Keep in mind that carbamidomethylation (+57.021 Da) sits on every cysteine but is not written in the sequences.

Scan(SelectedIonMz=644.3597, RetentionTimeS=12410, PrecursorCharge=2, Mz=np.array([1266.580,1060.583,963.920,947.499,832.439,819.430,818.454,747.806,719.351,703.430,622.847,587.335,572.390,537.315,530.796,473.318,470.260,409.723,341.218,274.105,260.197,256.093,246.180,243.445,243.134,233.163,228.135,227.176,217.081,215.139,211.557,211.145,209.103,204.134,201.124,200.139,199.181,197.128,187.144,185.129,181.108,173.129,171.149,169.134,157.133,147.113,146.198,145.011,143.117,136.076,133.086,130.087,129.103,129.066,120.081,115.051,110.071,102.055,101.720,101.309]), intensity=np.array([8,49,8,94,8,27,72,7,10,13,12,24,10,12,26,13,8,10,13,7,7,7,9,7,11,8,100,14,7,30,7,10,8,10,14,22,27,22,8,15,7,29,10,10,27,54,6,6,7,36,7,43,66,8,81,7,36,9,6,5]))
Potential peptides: {"(carb)-AILEDMVRLGK": "very high"}
Molecular formula: C55H98N16O17S
Intensity explained: 58%
Cleavages seen: 9 of 10
Measured neutral mass: 1286.705 Da
Peak assignments: y1 (147.113), y2 (204.134), y4 (473.318), y5 (572.390), y6 (703.430), y7 (818.454), y8 (947.499), y9 (1060.583), y9++ (530.796), y10++ (587.335), b1 (115.051), b2 (228.135), b3 (341.218), b4 (470.260), y1-H2O (129.103), y1-NH3 (130.087), a2 (200.139), int IL-CO (199.181), int LE-CO (215.139), int IL (227.176), int LE (243.134), E immonium (102.055)

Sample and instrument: The sample was prepared from Homo sapiens. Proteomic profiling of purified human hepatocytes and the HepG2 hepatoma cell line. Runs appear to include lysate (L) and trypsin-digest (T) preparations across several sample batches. Sample details: method: Q Exactive, LC-MS/MS. The protease here was trypsin. Fragmentation technique: HCD.